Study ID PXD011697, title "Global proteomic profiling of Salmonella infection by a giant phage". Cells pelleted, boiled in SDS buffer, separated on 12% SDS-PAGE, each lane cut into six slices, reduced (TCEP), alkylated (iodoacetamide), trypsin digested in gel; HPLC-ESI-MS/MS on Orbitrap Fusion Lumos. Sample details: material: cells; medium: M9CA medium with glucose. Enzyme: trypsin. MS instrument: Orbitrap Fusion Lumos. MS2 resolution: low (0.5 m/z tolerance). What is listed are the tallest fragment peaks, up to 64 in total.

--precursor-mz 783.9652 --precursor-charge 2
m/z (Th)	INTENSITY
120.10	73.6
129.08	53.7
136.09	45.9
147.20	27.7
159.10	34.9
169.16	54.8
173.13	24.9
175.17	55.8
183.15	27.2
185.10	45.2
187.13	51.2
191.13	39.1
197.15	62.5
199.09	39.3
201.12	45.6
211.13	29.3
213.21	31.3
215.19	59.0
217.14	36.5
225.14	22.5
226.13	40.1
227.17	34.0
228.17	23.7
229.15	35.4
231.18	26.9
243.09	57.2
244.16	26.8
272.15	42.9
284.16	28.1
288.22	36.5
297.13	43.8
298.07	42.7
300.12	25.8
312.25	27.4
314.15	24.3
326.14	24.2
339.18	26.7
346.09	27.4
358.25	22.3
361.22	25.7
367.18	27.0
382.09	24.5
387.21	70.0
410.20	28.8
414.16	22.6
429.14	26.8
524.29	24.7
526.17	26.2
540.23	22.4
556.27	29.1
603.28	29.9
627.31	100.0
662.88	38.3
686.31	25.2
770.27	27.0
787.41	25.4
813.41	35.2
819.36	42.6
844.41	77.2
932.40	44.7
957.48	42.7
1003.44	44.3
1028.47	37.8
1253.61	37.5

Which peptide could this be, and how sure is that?
EIAPGAALGSLLLSVR - 0.99

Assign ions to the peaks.
| m/z | ion |
|---|---|
| 627.31 | y13++ |
| 844.41 | y8+ |
| 215.19 | a2+ |
| 243.09 | b2+ |
| 175.17 | y1+ |
| 957.48 | y9+ |
| 662.88 | y14++ |
| 1028.47 | y10+ |
| 1253.61 | y13+ |
| 770.27 | y7-NH3+ |
| 361.22 | y3+ |
| 787.41 | y7+ |
| 314.15 | b3+ |
| 225.14 | b2-H2O+ |

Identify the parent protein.
Putative major capsid protein (SPN3US_0075, G5DEG8), residues 288 to 303.